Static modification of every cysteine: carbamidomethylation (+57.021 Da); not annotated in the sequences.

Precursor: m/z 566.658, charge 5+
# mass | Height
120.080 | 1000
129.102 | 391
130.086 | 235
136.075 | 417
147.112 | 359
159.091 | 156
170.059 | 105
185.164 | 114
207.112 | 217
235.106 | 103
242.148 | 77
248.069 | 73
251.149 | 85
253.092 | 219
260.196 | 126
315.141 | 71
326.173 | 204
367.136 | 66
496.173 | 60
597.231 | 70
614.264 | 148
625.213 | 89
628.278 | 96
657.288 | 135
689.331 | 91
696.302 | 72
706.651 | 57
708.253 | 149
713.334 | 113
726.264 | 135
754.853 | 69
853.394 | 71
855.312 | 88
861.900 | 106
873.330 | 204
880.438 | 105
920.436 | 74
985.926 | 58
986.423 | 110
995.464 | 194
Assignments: immonium F at 120.080, y1-H2O at 129.102, y1-NH3 at 130.086, immonium Y at 136.075, y1 at 147.112, immonium W at 159.091, int. FS-CO at 207.112, int. FS at 235.106, int. SC at 248.069, int. LH at 251.149, b2 at 315.141, b5-NH3 at 597.231, b5 at 614.264, y15+++ at 628.278, y16+++ at 657.288, y11++ at 689.331, b6-NH3 at 696.302, b6 at 713.334, y12++ at 754.853, y14-NH3++ at 853.394, y14++ at 861.900
Best candidate: WQQGNVFSCS(+27.99)VMHEALHNHYTQK (long shot)
Measured neutral mass: 2828.254 Da

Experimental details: The sample under study is from Homo sapiens. Recorded for this sample: material: serum; clinical group: HLA-conferred type 1 diabetes risk; time: time of delivery. Proteolysis: trypsin. Which instrument and fragmentation? Q Exactive HF and HCD.